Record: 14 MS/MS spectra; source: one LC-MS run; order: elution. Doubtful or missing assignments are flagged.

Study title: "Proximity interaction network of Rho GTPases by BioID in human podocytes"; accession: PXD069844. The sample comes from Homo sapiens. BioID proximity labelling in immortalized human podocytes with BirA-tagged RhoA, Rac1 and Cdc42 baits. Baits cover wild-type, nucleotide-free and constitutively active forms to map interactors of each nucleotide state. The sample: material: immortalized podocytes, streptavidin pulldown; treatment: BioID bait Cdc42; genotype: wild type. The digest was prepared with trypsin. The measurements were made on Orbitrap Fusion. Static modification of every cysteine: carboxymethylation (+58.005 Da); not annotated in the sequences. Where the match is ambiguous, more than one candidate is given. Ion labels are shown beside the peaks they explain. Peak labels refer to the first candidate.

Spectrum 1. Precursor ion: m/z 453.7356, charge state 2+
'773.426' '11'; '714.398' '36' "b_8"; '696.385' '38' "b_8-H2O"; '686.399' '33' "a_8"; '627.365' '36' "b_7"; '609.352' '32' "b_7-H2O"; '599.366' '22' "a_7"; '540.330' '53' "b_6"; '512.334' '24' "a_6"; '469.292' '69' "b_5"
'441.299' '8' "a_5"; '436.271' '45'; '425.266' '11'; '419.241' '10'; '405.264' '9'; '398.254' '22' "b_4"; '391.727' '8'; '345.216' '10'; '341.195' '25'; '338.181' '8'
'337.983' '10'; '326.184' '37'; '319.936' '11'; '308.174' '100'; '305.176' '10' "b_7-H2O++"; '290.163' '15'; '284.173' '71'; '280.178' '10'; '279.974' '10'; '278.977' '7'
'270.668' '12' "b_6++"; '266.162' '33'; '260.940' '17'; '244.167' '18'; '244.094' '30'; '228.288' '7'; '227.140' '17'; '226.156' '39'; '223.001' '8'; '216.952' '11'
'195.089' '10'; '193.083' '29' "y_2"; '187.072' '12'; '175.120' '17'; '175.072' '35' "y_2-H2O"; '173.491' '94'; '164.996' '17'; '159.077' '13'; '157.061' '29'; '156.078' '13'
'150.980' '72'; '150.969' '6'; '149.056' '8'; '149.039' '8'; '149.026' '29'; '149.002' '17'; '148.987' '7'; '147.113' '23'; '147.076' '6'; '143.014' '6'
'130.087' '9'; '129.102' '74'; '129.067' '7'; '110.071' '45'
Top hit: RAAVAASSSS (99%)
Theoretical neutral mass: 905.4567 Da; Taxon: Homo sapiens; Stretches of unproven order: R1-V4

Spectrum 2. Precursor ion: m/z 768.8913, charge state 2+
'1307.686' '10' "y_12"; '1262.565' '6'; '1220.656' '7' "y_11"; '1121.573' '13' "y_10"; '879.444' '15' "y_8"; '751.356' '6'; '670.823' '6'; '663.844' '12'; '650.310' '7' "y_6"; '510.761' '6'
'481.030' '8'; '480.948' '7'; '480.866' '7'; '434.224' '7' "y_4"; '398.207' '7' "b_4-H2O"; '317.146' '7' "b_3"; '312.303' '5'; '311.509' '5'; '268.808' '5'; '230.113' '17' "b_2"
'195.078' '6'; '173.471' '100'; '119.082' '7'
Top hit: TQSVEITKTDTEGK (90%)
Theoretical neutral mass: 1535.7679 Da; Taxon: Homo sapiens; Stretches of unproven order: T1-Q2, E5-I6, T7-K8, T9-D10, T11-K14

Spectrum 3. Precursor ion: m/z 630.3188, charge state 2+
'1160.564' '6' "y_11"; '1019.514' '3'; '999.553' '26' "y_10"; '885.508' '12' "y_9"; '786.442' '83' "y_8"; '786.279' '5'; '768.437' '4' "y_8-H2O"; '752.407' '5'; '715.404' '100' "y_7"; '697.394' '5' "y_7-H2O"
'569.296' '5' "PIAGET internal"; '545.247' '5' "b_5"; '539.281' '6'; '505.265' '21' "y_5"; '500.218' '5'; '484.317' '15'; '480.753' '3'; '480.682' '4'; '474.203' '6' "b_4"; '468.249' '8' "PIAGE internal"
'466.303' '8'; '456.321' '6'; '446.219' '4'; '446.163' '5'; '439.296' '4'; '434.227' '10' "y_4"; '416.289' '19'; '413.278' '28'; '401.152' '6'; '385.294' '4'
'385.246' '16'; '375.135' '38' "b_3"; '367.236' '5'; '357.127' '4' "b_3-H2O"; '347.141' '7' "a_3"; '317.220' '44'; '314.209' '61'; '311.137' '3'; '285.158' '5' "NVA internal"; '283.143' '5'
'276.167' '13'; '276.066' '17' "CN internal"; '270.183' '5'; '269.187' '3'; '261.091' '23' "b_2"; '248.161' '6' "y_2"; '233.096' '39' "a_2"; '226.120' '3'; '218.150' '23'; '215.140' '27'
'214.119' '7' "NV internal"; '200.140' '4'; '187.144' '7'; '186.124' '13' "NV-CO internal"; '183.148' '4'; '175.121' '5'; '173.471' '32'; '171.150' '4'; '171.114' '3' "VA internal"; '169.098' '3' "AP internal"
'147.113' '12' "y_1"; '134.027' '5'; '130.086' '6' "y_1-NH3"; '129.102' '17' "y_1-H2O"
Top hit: VCNVAPIAGETK (99%)
Theoretical neutral mass: 1258.6227 Da; Taxon: Homo sapiens; Stretches of unproven order: P6-I7, G9-E10

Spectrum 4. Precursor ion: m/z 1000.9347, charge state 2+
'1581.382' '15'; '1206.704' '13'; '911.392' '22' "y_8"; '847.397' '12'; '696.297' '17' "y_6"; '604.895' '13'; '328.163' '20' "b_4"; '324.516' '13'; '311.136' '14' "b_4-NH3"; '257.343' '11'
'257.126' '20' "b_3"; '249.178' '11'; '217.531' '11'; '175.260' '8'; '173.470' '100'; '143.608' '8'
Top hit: AANAAENDFSVSQAEM(+15.99)SSR (60%)

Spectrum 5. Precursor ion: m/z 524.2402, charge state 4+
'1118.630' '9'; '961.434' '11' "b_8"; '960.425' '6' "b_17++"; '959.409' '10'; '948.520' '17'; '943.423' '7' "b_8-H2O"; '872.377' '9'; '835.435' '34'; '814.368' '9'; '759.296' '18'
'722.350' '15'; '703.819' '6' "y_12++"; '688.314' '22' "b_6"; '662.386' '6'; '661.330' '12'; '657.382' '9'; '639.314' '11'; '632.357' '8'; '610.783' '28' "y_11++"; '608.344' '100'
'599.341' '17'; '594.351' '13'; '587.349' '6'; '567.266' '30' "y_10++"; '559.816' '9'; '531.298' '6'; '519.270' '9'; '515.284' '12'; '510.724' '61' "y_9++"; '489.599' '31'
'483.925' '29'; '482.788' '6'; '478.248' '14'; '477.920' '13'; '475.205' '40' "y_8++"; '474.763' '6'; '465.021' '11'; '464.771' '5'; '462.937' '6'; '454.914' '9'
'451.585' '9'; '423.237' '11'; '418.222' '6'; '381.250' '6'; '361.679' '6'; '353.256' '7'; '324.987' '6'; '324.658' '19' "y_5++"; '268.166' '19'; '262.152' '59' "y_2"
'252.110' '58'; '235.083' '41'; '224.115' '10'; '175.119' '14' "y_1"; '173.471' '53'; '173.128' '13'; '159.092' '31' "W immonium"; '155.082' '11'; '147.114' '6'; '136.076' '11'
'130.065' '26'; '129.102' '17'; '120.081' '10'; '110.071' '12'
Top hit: KDELSDWSLAGEDDRDSR (90%)
Theoretical neutral mass: 2092.9298 Da; Taxon: Homo sapiens; Stretches of unproven order: K1-D6, G11-D13, D14-D16

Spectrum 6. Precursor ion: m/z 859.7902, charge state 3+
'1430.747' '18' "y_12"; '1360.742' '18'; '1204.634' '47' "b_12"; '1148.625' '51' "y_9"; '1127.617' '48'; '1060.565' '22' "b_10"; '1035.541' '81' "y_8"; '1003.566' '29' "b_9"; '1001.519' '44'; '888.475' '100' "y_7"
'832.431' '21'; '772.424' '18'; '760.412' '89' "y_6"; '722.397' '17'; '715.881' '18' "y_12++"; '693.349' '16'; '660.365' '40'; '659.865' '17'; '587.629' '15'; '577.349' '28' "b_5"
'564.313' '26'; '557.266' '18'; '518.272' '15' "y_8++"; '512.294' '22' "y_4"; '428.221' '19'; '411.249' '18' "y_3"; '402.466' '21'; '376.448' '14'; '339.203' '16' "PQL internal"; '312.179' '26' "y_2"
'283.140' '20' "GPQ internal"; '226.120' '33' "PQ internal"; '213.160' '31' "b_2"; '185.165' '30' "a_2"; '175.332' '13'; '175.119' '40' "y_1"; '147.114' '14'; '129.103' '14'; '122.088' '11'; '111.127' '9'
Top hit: VIVQHPETVGSGPQLFQTFTVHR (99%)
Theoretical neutral mass: 2576.3500 Da; Stretches of unproven order: V1-I2, V3-H5, P6-V9, P13-Q14, T18-F19

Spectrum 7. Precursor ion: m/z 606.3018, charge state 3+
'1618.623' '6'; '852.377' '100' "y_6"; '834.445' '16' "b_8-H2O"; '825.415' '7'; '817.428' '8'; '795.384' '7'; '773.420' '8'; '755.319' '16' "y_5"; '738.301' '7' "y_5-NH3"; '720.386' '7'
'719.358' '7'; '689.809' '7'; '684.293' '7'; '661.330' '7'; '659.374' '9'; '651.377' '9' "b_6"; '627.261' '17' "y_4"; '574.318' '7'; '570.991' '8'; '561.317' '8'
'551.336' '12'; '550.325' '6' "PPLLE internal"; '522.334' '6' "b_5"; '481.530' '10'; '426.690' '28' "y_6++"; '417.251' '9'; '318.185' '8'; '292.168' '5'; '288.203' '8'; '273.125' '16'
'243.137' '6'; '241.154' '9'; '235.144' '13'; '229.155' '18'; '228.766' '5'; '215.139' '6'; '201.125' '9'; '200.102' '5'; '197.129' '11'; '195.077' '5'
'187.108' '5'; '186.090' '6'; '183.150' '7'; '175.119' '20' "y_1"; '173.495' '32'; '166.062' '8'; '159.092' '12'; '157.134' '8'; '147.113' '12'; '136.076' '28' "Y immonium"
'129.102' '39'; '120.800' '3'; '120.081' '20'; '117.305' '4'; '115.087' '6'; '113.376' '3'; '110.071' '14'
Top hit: TPPLLENSLPQCYQR (90%)
Theoretical neutral mass: 1815.8825 Da; Taxon: Homo sapiens; Stretches of unproven order: T1-L5, N7-L9, C12-Q14

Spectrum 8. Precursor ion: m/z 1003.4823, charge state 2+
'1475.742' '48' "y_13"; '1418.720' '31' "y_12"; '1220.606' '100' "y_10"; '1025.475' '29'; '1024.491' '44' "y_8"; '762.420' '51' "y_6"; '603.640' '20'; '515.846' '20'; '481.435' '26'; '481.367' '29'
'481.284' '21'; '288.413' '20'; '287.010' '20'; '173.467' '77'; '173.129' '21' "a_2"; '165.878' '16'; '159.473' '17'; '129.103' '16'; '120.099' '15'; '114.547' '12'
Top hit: TVDSQGPTPVCTPTFLER (90%)
Theoretical neutral mass: 2004.9463 Da; Taxon: Homo sapiens; Stretches of unproven order: T1-Q5, P7-T8, P9-V10, C11-T12, P13-R18

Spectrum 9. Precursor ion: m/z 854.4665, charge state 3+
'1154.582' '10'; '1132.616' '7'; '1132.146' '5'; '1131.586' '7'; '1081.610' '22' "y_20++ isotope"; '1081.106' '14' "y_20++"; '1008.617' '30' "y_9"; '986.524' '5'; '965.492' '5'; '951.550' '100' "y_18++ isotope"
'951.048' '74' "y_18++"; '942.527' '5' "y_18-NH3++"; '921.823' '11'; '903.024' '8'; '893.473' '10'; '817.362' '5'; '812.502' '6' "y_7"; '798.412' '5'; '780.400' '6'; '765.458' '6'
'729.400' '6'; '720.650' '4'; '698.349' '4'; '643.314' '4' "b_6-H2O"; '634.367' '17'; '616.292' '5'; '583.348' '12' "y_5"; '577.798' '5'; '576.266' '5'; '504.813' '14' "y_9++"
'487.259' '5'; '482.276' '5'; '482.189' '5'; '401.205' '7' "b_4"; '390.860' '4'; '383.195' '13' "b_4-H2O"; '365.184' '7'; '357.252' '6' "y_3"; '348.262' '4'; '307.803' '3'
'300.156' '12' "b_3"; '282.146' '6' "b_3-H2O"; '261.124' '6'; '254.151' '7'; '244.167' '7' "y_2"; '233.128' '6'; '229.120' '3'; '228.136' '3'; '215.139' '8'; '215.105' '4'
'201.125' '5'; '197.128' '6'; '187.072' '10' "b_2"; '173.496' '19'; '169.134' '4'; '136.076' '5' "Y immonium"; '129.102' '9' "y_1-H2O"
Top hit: EGLTPYPPLQEAGSIPVTKPELPK (90%)
Theoretical neutral mass: 2560.3789 Da; Taxon: Homo sapiens; Stretches of unproven order: E1-G2, P5-Y6, P7-I15, P16-V17, T18-K19, P20-E21, P23-K24

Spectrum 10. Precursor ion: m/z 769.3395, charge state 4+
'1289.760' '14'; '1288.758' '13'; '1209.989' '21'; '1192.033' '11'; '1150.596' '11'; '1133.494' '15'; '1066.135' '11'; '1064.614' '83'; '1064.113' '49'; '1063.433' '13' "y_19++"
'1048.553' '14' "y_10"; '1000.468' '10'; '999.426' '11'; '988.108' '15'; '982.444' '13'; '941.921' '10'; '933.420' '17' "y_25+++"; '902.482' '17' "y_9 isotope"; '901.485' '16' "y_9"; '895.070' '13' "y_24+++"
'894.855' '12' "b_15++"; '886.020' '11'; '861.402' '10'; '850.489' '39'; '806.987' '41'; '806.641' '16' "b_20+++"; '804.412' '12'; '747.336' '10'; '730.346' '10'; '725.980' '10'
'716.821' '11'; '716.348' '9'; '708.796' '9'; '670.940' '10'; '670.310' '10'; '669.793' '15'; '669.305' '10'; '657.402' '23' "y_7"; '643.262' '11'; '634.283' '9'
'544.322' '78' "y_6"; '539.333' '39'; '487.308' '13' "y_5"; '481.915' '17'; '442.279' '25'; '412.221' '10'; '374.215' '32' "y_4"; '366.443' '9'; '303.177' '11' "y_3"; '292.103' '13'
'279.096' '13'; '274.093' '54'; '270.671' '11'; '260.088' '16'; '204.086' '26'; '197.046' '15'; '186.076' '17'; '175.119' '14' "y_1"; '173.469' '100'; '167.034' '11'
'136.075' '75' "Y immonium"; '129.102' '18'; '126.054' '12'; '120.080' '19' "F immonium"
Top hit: (+42.01)-AYDDSVKKEDCFDGDHTFEDIGLAAGR (90%)
Theoretical neutral mass: 3073.3247 Da; Taxon: Homo sapiens; Stretches of unproven order: A1-Y2, D4-K8, E9-D15, H16-T17, E19-D20, A25-G26

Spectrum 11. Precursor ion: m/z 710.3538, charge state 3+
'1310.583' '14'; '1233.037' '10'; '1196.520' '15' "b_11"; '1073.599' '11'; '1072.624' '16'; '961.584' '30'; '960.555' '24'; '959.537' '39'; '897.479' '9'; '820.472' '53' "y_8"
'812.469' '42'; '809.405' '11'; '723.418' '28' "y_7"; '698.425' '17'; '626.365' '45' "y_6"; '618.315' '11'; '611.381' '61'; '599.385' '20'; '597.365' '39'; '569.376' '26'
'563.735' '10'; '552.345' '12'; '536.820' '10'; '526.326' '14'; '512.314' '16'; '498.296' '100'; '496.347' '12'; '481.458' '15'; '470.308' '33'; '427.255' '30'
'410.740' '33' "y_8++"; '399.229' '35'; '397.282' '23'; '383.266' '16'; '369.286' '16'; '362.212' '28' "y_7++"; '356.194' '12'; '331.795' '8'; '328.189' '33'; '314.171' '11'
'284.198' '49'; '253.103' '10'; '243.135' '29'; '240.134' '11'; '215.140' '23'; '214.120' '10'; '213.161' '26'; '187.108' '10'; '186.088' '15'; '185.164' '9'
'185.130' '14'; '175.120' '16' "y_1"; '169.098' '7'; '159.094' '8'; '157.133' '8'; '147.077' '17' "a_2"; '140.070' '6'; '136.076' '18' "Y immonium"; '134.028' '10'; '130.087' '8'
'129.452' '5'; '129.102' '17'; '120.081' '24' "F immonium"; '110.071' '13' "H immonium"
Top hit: SSCGSVLFHGYLPPPGIPSR (90%)
Theoretical neutral mass: 2128.0412 Da; Taxon: Homo sapiens; Stretches of unproven order: S1-Y11, P15-S19

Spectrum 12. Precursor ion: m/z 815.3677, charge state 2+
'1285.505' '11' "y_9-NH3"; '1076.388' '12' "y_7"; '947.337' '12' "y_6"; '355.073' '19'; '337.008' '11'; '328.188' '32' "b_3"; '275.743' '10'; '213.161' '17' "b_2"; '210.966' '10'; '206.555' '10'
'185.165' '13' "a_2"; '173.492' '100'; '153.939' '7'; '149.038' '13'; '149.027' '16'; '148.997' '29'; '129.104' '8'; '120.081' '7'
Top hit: VLDILEDYCM(+15.99)WR (90%)
Theoretical neutral mass: 1628.7215 Da; Taxon: Homo sapiens; Stretches of unproven order: V1-L2, D7-R12

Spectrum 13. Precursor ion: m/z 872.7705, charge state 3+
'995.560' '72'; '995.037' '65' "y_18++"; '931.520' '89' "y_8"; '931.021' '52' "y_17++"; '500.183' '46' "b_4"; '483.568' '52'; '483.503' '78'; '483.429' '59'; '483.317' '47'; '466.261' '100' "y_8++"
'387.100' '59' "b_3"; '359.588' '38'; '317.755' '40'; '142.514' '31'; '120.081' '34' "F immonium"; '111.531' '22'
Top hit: (-17.03)-QCNLQQFIQQTGAALPPPPRPDR (60%)

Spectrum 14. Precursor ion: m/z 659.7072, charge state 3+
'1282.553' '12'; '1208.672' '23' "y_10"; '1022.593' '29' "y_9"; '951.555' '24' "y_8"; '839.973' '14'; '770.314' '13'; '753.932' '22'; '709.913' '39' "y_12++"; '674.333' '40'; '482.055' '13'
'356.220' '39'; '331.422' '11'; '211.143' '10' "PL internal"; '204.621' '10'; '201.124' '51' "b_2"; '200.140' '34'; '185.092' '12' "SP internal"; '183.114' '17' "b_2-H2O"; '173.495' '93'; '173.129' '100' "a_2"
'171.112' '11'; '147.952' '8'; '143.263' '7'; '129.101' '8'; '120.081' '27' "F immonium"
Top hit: SLVTASPLWASFLESLKK (90%)
Theoretical neutral mass: 1976.0983 Da; Taxon: Homo sapiens; Stretches of unproven order: S1-L2, V3-S6, P7-L8, S11-K18